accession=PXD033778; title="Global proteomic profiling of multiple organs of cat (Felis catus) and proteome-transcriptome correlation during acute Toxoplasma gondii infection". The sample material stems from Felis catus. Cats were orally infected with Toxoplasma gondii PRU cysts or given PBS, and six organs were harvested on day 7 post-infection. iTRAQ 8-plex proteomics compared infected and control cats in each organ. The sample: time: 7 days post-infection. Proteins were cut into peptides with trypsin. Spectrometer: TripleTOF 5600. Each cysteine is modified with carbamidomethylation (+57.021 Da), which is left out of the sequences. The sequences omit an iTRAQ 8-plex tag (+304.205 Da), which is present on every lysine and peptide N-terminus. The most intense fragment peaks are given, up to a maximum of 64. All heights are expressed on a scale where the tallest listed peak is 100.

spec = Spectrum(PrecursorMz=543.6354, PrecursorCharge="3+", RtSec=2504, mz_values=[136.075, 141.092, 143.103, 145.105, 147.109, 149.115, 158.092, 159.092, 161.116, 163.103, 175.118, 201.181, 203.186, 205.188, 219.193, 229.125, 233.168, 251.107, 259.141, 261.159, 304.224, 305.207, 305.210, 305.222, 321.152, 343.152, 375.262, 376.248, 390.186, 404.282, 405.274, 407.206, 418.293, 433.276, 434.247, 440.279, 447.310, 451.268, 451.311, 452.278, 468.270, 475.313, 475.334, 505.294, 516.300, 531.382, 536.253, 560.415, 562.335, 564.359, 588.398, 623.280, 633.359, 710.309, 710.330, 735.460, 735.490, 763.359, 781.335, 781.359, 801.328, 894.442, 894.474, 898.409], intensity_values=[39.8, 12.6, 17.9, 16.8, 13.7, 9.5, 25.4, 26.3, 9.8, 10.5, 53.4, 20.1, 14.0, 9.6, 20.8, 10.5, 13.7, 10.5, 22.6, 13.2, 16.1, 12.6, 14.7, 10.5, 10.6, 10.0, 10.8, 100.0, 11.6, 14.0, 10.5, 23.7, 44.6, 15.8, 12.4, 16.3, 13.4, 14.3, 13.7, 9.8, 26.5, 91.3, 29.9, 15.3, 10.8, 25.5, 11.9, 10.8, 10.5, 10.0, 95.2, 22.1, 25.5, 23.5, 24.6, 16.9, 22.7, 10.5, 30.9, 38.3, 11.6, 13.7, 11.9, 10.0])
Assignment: AVIFLASSEMTR
Conf.: 0.99
Mods: only the fixed ones; Mass error: -4.1 ppm; Intensity explained: 43%; Cleavages seen: 10 of 11; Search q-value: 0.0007; Protein match: Maestro heat like repeat family member 1 (MROH1, A0ABI7VTE4); Measured neutral mass: 1627.884 Da; Residues whose order the peaks leave open: M10-T11
Assignments:
y1-NH3+	158.092
y1+	175.118
y2-NH3+	259.141
int. IF	261.159
intact tag	305.210
b1+	376.248
y3-NH3+	390.186
y3+	407.206
b2+	475.313
y4+	536.253
a3+	560.415
b3+	588.398
y5+	623.280
y6+	710.309
b4+	735.460
y7+	781.359
y8+	894.442